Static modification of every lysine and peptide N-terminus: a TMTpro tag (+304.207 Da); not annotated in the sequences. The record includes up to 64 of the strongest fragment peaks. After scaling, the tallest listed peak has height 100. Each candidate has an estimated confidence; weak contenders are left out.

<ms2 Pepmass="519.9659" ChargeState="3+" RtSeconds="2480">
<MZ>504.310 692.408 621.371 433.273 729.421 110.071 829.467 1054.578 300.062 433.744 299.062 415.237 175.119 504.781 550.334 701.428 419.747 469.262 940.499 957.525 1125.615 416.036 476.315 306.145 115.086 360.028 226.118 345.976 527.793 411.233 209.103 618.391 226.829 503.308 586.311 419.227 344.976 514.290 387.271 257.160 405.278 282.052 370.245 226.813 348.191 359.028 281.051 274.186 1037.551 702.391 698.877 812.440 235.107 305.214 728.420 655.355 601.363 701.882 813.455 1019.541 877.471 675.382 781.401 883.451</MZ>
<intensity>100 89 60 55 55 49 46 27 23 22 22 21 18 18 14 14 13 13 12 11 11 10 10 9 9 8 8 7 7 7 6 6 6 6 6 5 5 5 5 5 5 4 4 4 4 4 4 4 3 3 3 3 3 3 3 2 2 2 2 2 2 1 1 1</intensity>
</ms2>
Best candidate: QAPQHAAYLVR, almost certain, 99%
Chemical formula: C64[13C]7H113N19[15N]2O18; Theoretical neutral mass: 1556.8748 Da; Precursor mass error: +0.7 ppm; Cleavages seen: 10 of 10; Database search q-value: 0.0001
Annotation: 504.310 b2+, 692.408 y6+, 621.371 y5+, 433.273 b1+, 729.421 b4+, 110.071 immonium H, 829.467 y7+, 1054.578 y9+, 433.744 b5++, 415.237 y7++, 175.119 y1+, 504.781 b7++, 550.334 y4+, 701.428 a4+, 469.262 b6++, 940.499 y8-NH3+, 957.525 y8+, 1125.615 y10+, 476.315 a2+, 306.145 int AAY, 226.118 int PQ, 527.793 y9++, 209.103 int HA, 586.311 b8++, 419.227 int AAYL, 514.290 prec-NH3+++, 387.271 y3+, 257.160 y2-NH3+, 405.278 a1+, 370.245 y3-NH3+, 348.191 int AYL, 274.186 y2+, 1037.551 y9-NH3+, 812.440 y7-NH3+, 235.107 int AY, 305.214 whole tag, 601.363 b3+, 675.382 y6-NH3+

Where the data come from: Digestion was done with trypsin. Acquisition instrument: Orbitrap Fusion Lumos.